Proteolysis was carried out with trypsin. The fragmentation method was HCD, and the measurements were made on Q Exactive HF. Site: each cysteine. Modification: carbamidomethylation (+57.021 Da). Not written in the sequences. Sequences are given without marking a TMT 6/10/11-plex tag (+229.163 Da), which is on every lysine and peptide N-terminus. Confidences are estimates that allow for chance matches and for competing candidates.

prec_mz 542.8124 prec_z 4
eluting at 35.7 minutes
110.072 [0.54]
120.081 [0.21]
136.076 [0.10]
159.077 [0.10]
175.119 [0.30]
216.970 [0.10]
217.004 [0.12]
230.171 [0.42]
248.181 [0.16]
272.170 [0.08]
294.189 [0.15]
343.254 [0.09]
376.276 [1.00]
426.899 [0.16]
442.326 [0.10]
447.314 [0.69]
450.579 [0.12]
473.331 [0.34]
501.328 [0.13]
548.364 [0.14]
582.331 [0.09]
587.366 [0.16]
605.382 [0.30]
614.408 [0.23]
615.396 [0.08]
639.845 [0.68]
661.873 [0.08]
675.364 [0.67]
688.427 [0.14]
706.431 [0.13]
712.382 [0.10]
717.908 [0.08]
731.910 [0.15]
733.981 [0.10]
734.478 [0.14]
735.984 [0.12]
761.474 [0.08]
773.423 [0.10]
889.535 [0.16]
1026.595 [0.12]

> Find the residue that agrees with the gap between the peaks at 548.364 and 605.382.
Observed difference: 57.018. Matching residue: glycine (G). Residue mass: 57.021.

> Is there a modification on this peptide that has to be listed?
None to report.

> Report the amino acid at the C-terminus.
K, that is, lysine.

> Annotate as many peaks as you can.
376.276 → y1
447.314 → y2
548.364 → y3
605.382 → y4
706.431 → y5
501.328 → b3
614.408 → b4
761.474 → b5
889.535 → b6
1026.595 → b7
582.331 → b8²⁺
639.845 → b9²⁺
426.899 → b9³⁺
675.364 → b10²⁺
450.579 → b10³⁺
731.910 → b11²⁺
294.189 → y4-H2O²⁺
688.427 → y5-H2O
773.423 → b12-H2O²⁺
473.331 → a3
159.077 → internal-TG
110.072 → imm(H)
120.081 → imm(F)
230.171 → cleaved tag

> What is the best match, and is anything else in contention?
#1 TLGLFQHHDAITGTAK 0.99

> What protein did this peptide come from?
Alpha-mannosidase (Man2a2, A0A0G2JWG1), residues 562 to 577.

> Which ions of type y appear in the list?
y1, y2, y3, y4 and y5.

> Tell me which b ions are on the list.
b3, b4, b5, b6, b7, b8, b9, b10 and b11.

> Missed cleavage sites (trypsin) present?
No.